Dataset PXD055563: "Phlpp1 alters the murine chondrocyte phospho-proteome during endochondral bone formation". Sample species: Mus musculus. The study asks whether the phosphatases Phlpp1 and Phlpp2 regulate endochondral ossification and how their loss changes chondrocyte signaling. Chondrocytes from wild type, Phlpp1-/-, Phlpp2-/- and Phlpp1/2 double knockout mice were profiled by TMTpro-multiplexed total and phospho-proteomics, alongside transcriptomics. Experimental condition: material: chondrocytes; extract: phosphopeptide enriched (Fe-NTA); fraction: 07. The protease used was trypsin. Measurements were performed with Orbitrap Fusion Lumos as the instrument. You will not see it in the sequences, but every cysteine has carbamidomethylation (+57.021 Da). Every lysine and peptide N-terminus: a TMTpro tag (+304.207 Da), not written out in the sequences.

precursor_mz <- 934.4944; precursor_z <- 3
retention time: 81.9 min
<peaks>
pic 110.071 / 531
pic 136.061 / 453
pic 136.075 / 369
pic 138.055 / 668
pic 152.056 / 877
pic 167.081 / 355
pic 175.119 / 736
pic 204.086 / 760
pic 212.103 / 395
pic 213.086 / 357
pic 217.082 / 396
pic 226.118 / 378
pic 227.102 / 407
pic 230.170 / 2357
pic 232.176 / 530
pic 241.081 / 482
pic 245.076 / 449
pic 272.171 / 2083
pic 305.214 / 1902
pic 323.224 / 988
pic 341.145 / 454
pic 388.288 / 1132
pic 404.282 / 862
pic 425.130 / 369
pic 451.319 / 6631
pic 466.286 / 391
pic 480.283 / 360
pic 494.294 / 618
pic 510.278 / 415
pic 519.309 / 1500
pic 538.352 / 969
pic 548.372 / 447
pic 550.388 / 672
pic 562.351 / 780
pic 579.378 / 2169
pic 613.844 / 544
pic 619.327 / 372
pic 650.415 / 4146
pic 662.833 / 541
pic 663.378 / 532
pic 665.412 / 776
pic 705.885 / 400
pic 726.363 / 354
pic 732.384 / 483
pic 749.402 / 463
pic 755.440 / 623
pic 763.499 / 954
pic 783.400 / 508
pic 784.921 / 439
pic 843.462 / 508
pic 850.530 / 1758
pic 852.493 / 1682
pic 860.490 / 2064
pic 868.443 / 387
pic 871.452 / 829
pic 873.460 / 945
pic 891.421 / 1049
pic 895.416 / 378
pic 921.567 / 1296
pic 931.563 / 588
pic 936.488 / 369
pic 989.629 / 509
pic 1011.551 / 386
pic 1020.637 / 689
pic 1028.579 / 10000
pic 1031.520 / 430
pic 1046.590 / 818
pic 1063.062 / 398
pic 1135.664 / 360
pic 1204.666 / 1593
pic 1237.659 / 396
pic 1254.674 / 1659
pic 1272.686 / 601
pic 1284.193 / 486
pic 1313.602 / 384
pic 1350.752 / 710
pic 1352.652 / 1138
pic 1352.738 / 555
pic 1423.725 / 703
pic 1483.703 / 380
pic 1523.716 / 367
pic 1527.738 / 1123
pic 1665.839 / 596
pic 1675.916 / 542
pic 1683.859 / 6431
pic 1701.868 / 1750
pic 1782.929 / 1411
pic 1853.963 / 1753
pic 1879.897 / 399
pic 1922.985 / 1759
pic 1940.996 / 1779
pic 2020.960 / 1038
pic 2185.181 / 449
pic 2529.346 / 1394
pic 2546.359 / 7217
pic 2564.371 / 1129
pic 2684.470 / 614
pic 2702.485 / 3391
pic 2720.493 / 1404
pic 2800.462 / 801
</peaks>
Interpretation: VDNARVS[+79.9663]PEVGSADVASIAQK
Probability: 0.99
Modifications: phosphorylation on S7
Chemical formula: C104[13C]14H200N29[15N]4O42P
Precursor mass error: -0.1 ppm
Explained intensity: 50%
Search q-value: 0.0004
Protein match: WASH complex subunit 2 (Washc2, Q6PGL7)
Residues: 741-761
Protein's organism: Mus musculus
Precursor neutral mass: 2800.461 Da
Annotated peaks: 227.102 is PE internal; 305.214 is tag ion; 404.282 is b1; 451.319 is y1; 480.283 is b6 2+; 519.309 is b2; 562.351 is y2-NH3; 579.378 is y2; 650.415 is y3; 705.885 is b11-H3PO4 2+; 726.363 is b10 2+; 749.402 is b12-H3PO4 2+; 763.499 is y4; 784.921 is b13-H3PO4 2+; 843.462 is b5-NH3; 850.530 is y5; 860.490 is b5; 891.421 is b14 2+; 921.567 is y6; 1020.637 is y7; 1028.579 is b7-H3PO4; 1063.062 is b19-H3PO4 2+; 1135.664 is y8; 1254.674 is b9-H3PO4; 1350.752 is y11; 1352.652 is b9; 1675.916 is y14; 1683.859 is b14-H3PO4; 1782.929 is b15-H3PO4; 1853.963 is b16-H3PO4; 1940.996 is b17-H3PO4; 2020.960 is b17-H2O; 2185.181 is y19-H3PO4